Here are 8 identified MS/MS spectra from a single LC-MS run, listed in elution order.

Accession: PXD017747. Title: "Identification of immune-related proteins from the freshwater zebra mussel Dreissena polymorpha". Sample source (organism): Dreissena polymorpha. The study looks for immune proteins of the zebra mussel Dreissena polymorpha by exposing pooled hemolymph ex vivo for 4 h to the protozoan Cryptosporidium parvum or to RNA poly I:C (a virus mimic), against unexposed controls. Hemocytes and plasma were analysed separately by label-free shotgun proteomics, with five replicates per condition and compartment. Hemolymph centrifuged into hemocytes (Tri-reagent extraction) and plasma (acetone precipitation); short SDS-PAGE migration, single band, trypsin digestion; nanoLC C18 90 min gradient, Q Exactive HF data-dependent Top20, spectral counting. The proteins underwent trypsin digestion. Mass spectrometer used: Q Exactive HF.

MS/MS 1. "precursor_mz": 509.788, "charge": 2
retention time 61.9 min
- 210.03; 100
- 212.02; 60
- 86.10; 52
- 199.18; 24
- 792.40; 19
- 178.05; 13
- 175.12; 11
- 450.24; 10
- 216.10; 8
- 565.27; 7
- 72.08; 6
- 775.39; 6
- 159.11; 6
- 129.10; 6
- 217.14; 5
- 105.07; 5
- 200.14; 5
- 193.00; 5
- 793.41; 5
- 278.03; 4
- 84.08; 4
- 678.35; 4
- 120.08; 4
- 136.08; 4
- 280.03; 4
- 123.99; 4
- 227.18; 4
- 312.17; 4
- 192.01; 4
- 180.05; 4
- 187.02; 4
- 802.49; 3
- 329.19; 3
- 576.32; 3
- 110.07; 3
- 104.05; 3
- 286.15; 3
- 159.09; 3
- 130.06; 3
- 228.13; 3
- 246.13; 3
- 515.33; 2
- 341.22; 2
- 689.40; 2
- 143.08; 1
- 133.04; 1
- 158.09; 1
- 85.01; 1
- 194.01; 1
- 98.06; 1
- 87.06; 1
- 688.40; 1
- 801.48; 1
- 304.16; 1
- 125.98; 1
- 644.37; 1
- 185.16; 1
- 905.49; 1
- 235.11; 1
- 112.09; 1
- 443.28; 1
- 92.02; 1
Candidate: LINIDFQR (confident, 99%)
Intensity explained: 32%
Precursor neutral mass: 1017.561 Da
Explained peaks: 175.12 y1+, 450.24 y3+, 565.27 y4+, 678.35 y5+, 792.40 y6+, 905.49 y7+, 227.18 b2+, 341.22 b3+, 158.09 y1-NH3+, 286.15 y2-NH3+, 199.18 a2+, 86.10 Imm-L/I, 87.06 Imm-N, 112.09 Imm-R-NH3, 120.08 Imm-F

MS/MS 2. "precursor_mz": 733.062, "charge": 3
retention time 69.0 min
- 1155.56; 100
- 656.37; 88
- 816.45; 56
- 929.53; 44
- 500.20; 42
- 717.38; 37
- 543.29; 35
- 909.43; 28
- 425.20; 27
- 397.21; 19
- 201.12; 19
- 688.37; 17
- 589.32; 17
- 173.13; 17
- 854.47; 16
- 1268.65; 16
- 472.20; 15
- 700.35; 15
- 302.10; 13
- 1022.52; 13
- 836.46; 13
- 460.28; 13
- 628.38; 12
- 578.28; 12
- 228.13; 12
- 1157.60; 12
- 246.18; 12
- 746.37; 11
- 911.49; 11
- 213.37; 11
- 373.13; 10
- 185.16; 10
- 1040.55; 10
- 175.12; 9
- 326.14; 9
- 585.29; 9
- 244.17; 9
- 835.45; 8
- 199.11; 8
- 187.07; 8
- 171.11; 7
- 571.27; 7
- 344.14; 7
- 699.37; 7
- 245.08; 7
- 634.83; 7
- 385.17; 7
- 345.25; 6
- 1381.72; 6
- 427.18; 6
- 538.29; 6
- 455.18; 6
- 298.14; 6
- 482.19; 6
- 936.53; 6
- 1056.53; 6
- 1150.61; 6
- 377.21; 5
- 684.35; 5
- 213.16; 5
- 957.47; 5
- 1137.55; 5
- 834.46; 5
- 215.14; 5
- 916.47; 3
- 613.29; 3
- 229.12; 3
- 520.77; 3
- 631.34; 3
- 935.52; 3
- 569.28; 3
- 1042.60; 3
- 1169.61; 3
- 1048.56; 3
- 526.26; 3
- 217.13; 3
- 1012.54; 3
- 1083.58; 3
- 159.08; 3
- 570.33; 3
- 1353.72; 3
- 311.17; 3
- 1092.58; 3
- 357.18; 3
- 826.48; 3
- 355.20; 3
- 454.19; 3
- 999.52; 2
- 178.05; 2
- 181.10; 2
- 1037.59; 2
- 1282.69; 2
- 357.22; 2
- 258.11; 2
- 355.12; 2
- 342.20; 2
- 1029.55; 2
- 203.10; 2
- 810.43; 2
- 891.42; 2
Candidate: SLRGEIPTGEDILVQEDVVK (confident, 99%)
Intensity explained: 75%
Precursor neutral mass: 2196.164 Da
Explained peaks: 246.18 y2+, 345.25 y3+, 173.13 y3++, 460.28 y4+, 589.32 y5+, 717.38 y6+, 816.45 y7+, 929.53 y8+, 1042.60 y9+, 201.12 b2+, 357.22 b3+, 543.29 b5+, 656.37 b6+, 377.21 b7++, 854.47 b8+, 911.49 b9+, 1040.55 b10+, 520.77 b10++, 1155.56 b11+, 578.28 b11++, 1268.65 b12+, 634.83 b12++, 1381.72 b13+, 699.37 y6-H2O+, 700.35 y6-NH3+, 570.33 y10-H2O++, 526.26 b5-NH3+, 836.46 b8-H2O+, 1022.52 b10-H2O+, 1137.55 b11-H2O+, 569.28 b11-H2O++, 628.38 a6+, 826.48 a8+, 1012.54 a10+, 159.08 internal TG, 171.11 internal PT-CO, 181.10 internal PT-H2O, 185.16 internal LV-CO, 187.07 internal GE, 199.11 internal PT, 213.16 internal LV, 228.13 internal VQ, 229.12 internal DI, 245.08 internal ED, 258.11 internal QE, 302.10 internal GED, 326.14 internal EDV-H2O, 342.20 internal DIL, 344.14 internal EDV, 355.12 internal QED-H2O, 357.18 internal VQE, 373.13 internal QED, 385.17 internal PTGE, 397.21 internal GEIP, 472.20 internal VQED, 500.20 internal PTGED, 613.29 internal PTGEDI
Probable co-eluting peptide: TVEELNRDVILVEPSSLER, 3+, precursor 733.39. Ions: 175.12 y1+, 688.37 y6+, 916.47 y8+, 1056.53 b9+, 1169.61 b10+

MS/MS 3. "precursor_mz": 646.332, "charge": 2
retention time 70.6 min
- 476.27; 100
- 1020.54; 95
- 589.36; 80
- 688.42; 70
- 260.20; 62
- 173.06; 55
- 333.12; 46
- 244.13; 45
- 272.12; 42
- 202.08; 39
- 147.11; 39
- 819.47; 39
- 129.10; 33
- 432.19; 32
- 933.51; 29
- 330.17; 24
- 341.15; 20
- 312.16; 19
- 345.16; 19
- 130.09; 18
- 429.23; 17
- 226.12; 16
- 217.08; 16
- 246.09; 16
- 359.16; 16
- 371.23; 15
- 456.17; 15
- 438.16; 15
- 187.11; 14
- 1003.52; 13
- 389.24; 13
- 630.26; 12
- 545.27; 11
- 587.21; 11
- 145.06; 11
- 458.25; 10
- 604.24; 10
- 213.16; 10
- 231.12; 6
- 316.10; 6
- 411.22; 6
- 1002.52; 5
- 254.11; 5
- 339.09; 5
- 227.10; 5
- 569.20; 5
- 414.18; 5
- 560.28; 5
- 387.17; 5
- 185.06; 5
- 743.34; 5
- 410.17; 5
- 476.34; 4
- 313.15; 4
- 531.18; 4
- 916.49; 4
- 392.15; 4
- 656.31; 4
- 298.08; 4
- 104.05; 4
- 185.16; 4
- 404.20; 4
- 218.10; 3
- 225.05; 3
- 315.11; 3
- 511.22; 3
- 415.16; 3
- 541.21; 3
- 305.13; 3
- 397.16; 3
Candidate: DGVSNMVISEIK (confident, 99%)
Intensity explained: 87%
Precursor neutral mass: 1290.649 Da
Explained peaks: 147.11 y1+, 260.20 y2+, 389.24 y3+, 476.27 y4+, 589.36 y5+, 688.42 y6+, 819.47 y7+, 933.51 y8+, 1020.54 y9+, 173.06 b2+, 272.12 b3+, 359.16 b4+, 604.24 b6+, 129.10 y1-H2O+, 130.09 y1-NH3+, 371.23 y3-H2O+, 916.49 y8-NH3+, 1002.52 y9-H2O+, 1003.52 y9-NH3+, 254.11 b3-H2O+, 341.15 b4-H2O+, 456.17 b5-NH3+, 587.21 b6-NH3+, 145.06 a2+, 244.13 a3+, 185.16 internal VI-CO, 187.11 internal VS, 202.08 internal SN, 213.16 internal VI, 217.08 internal SE, 218.10 internal NM-CO, 231.12 internal MV, 246.09 internal NM, 312.16 internal ISE-H2O, 315.11 internal SNM-H2O, 330.17 internal ISE, 333.12 internal SNM, 345.16 internal NMV, 429.23 internal VISE, 432.19 internal VSNM, 104.05 Imm-M

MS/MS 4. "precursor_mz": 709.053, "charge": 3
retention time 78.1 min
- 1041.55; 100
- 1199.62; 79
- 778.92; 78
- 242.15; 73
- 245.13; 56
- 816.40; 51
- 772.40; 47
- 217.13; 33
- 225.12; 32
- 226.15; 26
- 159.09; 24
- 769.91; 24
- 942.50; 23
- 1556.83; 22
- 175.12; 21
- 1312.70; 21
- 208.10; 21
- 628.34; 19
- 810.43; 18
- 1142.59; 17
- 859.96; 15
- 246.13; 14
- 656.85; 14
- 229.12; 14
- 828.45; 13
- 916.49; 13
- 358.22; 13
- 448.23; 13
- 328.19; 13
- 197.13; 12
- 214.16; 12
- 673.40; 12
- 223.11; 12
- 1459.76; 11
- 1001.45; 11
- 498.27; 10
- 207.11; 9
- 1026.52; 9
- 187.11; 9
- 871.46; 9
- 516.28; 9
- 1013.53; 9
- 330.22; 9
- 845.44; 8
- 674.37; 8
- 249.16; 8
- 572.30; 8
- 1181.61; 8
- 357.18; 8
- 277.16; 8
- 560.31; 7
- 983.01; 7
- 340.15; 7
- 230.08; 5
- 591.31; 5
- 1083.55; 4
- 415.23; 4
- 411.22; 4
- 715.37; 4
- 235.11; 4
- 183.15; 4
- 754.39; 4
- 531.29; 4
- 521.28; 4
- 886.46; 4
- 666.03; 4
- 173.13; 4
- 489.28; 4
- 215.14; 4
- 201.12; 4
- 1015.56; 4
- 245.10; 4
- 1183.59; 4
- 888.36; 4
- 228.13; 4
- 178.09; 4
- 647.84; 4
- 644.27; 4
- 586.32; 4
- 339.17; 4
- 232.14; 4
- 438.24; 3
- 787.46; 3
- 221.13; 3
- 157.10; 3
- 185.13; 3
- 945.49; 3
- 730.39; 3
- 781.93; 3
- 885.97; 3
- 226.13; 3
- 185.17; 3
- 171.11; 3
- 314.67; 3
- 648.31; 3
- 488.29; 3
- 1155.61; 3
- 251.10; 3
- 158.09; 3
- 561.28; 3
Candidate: LQLDVPFIGTPKPAAEWSR (confident, 99%)
Intensity explained: 62%
Precursor neutral mass: 2124.137 Da
Explained peaks: 175.12 y1+, 448.23 y3+, 648.31 y5+, 816.40 y7+, 1041.55 y9+, 521.28 y9++, 1142.59 y10+, 1199.62 y11+, 1312.70 y12+, 656.85 y12++, 1459.76 y13+, 730.39 y13++, 1556.83 y14+, 778.92 y14++, 828.45 y15++, 885.97 y16++, 942.50 y17++, 242.15 b2+, 158.09 y1-NH3+, 245.13 y2-NH3+, 1181.61 y11-H2O+, 591.31 y11-H2O++, 647.84 y12-H2O++, 769.91 y14-H2O++, 225.12 b2-NH3+, 214.16 a2+, 171.11 internal IG, 197.13 internal VP, 201.12 internal LD-CO, 226.15 internal PK, 229.12 internal LD, 328.19 internal LDV, 357.18 internal QLD, 415.23 internal PFIG, 516.28 internal PFIGT, 159.09 Imm-W

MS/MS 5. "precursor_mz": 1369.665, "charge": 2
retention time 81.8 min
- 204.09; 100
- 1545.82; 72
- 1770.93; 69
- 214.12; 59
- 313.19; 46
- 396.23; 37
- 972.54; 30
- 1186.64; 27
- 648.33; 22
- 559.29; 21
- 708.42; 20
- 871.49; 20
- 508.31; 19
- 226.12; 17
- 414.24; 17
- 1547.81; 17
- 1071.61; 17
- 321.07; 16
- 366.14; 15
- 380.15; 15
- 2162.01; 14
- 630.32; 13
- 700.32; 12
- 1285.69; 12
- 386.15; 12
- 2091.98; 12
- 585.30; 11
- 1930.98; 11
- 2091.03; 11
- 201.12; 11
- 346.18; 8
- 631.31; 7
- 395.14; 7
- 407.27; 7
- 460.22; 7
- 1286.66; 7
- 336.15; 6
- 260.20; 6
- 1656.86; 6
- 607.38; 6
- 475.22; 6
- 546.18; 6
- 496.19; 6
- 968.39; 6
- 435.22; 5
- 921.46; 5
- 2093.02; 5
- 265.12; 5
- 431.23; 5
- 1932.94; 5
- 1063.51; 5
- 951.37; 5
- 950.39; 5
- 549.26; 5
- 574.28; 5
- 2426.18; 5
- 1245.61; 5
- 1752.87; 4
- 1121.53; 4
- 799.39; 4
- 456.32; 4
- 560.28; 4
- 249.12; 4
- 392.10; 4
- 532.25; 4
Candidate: NVVTYAC(+57.02)C(+57.02)PQPYVDVTYTVTFIK (confident, 99%)
Intensity explained: 71%
Precursor neutral mass: 2737.315 Da
Explained peaks: 260.20 y2+, 407.27 y3+, 508.31 y4+, 607.38 y5+, 708.42 y6+, 871.49 y7+, 972.54 y8+, 1071.61 y9+, 1186.64 y10+, 1285.69 y11+, 1545.82 y13+, 1770.93 y15+, 1930.98 y16+, 2162.01 y18+, 214.12 b2+, 313.19 b3+, 414.24 b4+, 648.33 b6+, 968.39 b8+, 1656.86 y14-NH3+, 396.23 b4-H2O+, 559.29 b5-H2O+, 560.28 b5-NH3+, 630.32 b6-H2O+, 631.31 b6-NH3+, 950.39 b8-H2O+, 951.37 b8-NH3+, 201.12 internal VT, 226.12 internal PQ, 249.12 internal TF, 265.12 internal TY, 321.07 internal C(+57.02)C(+57.02), 336.15 internal TYA, 386.15 internal C(+57.02)PQ, 392.10 internal AC(+57.02)C(+57.02), 395.14 internal YAC(+57.02), 435.22 internal VTYA, 475.22 internal PYVD, 496.19 internal TYAC(+57.02), 546.18 internal C(+57.02)C(+57.02)PQ, 574.28 internal PYVDV

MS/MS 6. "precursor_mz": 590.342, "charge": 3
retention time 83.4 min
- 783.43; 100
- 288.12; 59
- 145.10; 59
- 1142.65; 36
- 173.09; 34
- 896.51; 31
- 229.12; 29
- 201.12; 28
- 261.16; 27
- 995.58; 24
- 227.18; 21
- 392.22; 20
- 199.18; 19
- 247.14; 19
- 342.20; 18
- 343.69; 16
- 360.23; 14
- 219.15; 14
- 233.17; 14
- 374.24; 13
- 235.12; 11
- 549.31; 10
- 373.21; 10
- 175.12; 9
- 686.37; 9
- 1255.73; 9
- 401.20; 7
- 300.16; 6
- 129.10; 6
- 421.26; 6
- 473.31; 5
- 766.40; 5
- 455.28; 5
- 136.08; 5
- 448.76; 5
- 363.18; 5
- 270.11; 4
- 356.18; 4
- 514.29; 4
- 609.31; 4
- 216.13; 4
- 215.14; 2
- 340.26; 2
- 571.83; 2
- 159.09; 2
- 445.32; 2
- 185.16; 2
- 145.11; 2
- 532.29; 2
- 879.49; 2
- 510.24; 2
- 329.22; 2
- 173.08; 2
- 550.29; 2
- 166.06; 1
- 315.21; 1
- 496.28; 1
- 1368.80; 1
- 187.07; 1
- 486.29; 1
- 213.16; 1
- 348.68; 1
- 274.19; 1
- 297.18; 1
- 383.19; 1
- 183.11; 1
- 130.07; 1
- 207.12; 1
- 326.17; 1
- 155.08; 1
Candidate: TADILIFVLPHQFVR (confident, 99%)
Intensity explained: 95%
Precursor neutral mass: 1768.004 Da
Explained peaks: 175.12 y1+, 274.19 y2+, 421.26 y3+, 549.31 y4+, 686.37 y5+, 343.69 y5++, 783.43 y6+, 392.22 y6++, 896.51 y7+, 448.76 y7++, 995.58 y8+, 1142.65 y9+, 571.83 y9++, 1255.73 y10+, 173.09 b2+, 288.12 b3+, 401.20 b4+, 514.29 b5+, 532.29 y4-NH3+, 766.40 y6-NH3+, 879.49 y7-NH3+, 155.08 b2-H2O+, 270.11 b3-H2O+, 383.19 b4-H2O+, 496.28 b5-H2O+, 145.10 a2+, 373.21 a4+, 486.29 a5+, 185.16 internal VL-CO, 187.07 internal AD, 199.18 internal IL-CO, 201.12 internal DI-CO, 207.12 internal PH-CO, 213.16 internal VL, 219.15 internal FV-CO, 227.18 internal IL, 229.12 internal DI, 233.17 internal IF-CO, 235.12 internal PH, 247.14 internal FV, 261.16 internal IF, 300.16 internal ADI, 340.26 internal ILI, 342.20 internal DIL, 360.23 internal IFV, 363.18 internal PHQ, 374.24 internal LIF, 455.28 internal DILI, 473.31 internal LIFV, 510.24 internal PHQF, 609.31 internal PHQFV

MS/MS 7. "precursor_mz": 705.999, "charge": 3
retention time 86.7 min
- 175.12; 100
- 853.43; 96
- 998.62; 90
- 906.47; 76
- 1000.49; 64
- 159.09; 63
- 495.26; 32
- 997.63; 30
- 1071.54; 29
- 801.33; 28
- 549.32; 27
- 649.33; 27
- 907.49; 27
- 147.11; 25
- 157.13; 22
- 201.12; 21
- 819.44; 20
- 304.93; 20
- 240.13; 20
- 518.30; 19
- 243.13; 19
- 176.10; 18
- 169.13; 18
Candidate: QLNSNEDMLAFGFMTLER (probable, 90%)
Intensity explained: 43%
Precursor neutral mass: 2114.975 Da
Explained peaks: 175.12 y1+, 518.30 y4+, 649.33 y5+, 853.43 y7+, 1000.49 y8+, 1071.54 y9+, 801.33 b7+, 243.13 internal LE

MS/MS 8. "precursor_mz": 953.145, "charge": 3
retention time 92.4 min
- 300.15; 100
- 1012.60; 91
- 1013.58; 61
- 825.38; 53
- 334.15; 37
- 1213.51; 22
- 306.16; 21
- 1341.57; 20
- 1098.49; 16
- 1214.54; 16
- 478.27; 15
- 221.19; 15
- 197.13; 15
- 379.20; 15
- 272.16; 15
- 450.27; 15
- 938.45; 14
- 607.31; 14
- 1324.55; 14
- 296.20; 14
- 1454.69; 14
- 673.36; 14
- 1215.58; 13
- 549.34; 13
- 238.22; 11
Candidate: GEILPVVATVFNYLQDC(+57.02)ISMEVTMK (probable, 90%)
Intensity explained: 51%
Precursor neutral mass: 2856.413 Da
Explained peaks: 379.20 y3+, 478.27 y4+, 607.31 y5+, 825.38 y7+, 938.45 y8+, 1098.49 y9+, 1213.51 y10+, 1341.57 y11+, 300.15 b3+, 1324.55 y11-NH3+, 272.16 a3+, 197.13 internal PV, 296.20 internal PVV